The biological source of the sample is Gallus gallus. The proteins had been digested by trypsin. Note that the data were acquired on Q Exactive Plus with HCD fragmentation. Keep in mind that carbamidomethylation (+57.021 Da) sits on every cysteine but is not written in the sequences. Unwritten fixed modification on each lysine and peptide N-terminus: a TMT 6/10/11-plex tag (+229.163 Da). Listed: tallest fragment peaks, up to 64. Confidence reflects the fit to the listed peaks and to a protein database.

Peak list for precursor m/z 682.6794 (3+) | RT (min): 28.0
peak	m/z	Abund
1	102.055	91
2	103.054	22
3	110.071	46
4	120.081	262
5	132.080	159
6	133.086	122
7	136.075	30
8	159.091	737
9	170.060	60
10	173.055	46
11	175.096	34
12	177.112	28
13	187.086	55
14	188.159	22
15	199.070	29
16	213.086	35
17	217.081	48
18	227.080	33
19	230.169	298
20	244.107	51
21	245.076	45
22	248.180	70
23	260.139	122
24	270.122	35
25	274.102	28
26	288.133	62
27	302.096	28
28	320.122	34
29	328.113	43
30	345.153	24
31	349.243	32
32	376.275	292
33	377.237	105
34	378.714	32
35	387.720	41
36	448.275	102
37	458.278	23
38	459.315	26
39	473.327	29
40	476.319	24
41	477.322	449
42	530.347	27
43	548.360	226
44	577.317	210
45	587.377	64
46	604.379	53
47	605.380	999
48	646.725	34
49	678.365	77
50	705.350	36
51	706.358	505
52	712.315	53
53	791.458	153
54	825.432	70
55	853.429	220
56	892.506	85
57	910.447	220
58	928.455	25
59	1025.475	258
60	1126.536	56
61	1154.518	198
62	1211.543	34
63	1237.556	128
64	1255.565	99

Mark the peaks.
376.275 (y1); 477.322 (y2); 548.360 (y3); 605.380 (y4); 791.458 (y5); 892.506 (y6); 377.237 (b1); 448.275 (b2); 577.317 (b3); 706.358 (b4); 853.429 (b5); 910.447 (b6); 1025.475 (b7); 1154.518 (b8); 1255.565 (b9); 459.315 (y2-18); 530.347 (y3-18); 387.720 (y5-17^2); 1237.556 (b9-18); 349.243 (a1); 678.365 (a4); 825.432 (a5); 173.055 (int. GN[Deamidated]); 217.081 (int. N[Deamidated]E-28); 244.107 (int. WG); 245.076 (int. N[Deamidated]E); 260.139 (int. TW-28); 270.122 (int. TW-18); 288.133 (int. TW); 302.096 (int. GN[Deamidated]E); 320.122 (int. FGN[Deamidated]); 345.153 (int. TWG); 102.055 (imm. E); 120.081 (imm. F); 159.091 (imm. W); 230.169 (intact tag)

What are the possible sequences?
1) FAEEFGN[Deamidated]ETWGATK (confidence 99%)

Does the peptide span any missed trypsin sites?
No site was missed.

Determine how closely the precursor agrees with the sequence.
Compared with the calculated m/z (682.6789), the error amounts to +0.8 ppm.

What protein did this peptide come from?
Calreticulin (CALR, A0A8V0X980), residues 343 to 356; number of other genes with the same peptide: 1.